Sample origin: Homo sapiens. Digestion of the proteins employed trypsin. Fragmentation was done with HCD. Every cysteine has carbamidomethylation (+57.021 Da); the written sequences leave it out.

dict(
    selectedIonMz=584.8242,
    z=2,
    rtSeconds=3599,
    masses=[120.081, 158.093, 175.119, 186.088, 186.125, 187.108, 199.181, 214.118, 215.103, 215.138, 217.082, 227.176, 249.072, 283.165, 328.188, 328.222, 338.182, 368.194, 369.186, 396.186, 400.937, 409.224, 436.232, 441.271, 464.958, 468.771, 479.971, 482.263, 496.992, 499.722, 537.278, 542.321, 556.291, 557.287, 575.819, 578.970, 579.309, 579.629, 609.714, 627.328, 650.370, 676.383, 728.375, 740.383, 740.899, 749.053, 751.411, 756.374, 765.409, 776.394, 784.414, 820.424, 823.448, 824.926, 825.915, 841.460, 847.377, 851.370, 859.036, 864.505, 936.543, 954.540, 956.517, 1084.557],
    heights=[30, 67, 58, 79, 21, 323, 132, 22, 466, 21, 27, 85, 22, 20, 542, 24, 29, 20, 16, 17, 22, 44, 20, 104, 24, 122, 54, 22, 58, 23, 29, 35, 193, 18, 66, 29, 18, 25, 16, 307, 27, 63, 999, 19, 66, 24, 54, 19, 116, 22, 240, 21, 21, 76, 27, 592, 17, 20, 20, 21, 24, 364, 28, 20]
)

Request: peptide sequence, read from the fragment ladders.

Neutral mass 1167.634 Da (precursor m/z 584.8242, 2+).

Reading the y ions from the C-terminus, with water plus a proton (19.018) as the start:
y1 175.119: +156.101 = R
y2 338.182: +163.063 = Y
y3 409.224: +71.042 = A
y4 556.291: +147.067 = F
y5 627.328: +71.037 = A
y6 728.375: +101.047 = T
y7 841.460: +113.085 = L/I
y8 954.540: +113.080 = L/I
From the last y ion up to MH+: 214.10 = tentatively D + V, order unknown

b ions in order from the N-terminus, measured from a proton (1.007):
b2 215.103: +214.096 = tentatively D + V, order unknown
b3 328.188: +113.085 = L/I
b4 441.271: +113.083 = L/I
b5 542.321: +101.050 = T

Putting the steps together: <gap 214.096>LLTAFAYR. This is not a full sequence. L stands for leucine or isoleucine, which have the same mass.

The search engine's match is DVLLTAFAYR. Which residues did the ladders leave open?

Gap 214.096 -> DV (214.095)
The peptide's calculated mass is 1167.629 Da.

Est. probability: 99%
Fragment ions: y6+ 728.375; y7+ 841.460; b3+ 328.188; b2+ 215.103; y8+ 954.540; a2+ 187.108; y5+ 627.328; y4+ 556.291; int(LL-CO) 199.181; y8-H2O++ 468.771; b4+ 441.271; int(LL) 227.176; y1-NH3+ 158.093; prec-H2O++ 575.819; y1+ 175.119; y3+ 409.224; b5+ 542.321; imm. F 120.081; y2+ 338.182; int(LLT) 328.222; y8-H2O+ 936.543; int(LT) 215.138; y7-H2O+ 823.448